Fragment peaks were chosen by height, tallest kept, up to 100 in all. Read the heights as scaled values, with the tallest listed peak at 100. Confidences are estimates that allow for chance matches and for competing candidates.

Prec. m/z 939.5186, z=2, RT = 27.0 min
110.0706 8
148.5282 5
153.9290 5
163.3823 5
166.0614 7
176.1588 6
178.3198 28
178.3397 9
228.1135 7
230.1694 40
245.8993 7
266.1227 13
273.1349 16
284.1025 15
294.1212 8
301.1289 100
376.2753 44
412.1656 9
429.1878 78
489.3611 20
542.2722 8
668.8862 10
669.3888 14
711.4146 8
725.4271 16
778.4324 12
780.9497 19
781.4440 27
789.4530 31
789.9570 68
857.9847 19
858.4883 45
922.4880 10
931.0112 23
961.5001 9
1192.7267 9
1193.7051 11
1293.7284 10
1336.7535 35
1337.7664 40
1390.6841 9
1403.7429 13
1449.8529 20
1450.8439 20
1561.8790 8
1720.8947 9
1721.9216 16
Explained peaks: {"H immonium": 110.07, "tag ion": 230.17, "internal HQ": 266.12, "a2": 273.13, "b2": 301.13, "y1": 376.28, "b3-NH3": 412.17, "b3": 429.19, "y2": 489.36, "b4": 542.27, "y8²⁺": 668.89, "y8²⁺ iso1": 669.39, "y9²⁺": 725.43, "y4": 778.43, "y10-NH3²⁺": 780.95, "y10²⁺": 789.45, "y11²⁺": 857.98, "prec-NH3²⁺": 931.01, "y8": 1336.75, "y8 iso1": 1337.77, "y9": 1449.85, "y9 iso1": 1450.84}
Top candidate: YHQIGSGK(tmt)C(cam)EIK(tmt) (confident)
Modifications: a TMT 6/10/11-plex tag on K8, carbamidomethylation on C9 and a TMT 6/10/11-plex tag on K12 | Elemental formula: C77[13C]8H138N20[15N]2O23S | Monoisotopic mass: 1877.0235 Da | Error: -0.5 ppm | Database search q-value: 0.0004 | From protein: Heterogeneous nuclear ribonucleoprotein D-like (HNRNPDL, O14979) | Residues: 295-306 | Protein's organism: Homo sapiens | Residues whose order the peaks leave open: G5-K8, C9-E10

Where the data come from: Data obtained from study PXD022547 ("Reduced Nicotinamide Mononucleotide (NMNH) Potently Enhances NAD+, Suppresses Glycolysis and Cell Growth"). The sample derives from Homo sapiens. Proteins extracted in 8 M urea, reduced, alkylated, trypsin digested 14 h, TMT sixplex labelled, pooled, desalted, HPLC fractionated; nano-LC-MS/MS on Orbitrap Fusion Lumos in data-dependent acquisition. Sample conditions: material: cultured cells. Protein digestion was performed with trypsin. Instrument: Orbitrap Fusion Lumos, HCD.